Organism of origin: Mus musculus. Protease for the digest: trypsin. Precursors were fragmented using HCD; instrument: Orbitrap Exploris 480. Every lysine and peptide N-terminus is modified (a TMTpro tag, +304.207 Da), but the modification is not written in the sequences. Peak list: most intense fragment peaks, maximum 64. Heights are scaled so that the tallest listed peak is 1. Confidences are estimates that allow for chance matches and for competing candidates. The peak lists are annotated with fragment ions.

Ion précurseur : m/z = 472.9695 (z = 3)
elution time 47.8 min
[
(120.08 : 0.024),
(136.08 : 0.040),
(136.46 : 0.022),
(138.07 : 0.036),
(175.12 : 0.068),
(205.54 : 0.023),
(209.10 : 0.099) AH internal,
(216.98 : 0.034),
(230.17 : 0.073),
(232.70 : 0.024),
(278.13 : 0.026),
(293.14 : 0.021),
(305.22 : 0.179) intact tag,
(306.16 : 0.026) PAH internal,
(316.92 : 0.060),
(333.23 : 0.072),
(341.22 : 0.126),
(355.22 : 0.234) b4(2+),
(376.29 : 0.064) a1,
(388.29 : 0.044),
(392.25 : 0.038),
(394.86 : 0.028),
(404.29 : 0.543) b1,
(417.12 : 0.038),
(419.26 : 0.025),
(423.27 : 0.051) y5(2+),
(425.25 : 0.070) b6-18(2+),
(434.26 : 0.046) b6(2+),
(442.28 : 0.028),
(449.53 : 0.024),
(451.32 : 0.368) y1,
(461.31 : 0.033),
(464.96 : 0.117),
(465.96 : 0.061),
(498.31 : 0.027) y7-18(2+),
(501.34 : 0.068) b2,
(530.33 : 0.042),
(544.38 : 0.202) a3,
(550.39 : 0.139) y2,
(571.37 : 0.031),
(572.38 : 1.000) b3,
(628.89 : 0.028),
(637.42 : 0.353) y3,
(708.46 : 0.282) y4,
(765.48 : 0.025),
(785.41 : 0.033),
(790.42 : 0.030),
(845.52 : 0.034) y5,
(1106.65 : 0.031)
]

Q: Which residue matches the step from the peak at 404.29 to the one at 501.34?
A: Gap: 97.05 | Match: proline (P) | Residue mass: 97.05

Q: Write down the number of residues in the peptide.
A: It contains 8 residues.

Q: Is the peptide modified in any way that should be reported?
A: No, nothing to report.

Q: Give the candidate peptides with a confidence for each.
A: VPAHASVK (prob. 0.99)

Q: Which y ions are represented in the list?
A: y1, y2, y3, y4 and y5.

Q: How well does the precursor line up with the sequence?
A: Theory gives m/z 472.9655; the error is then +8.5 ppm.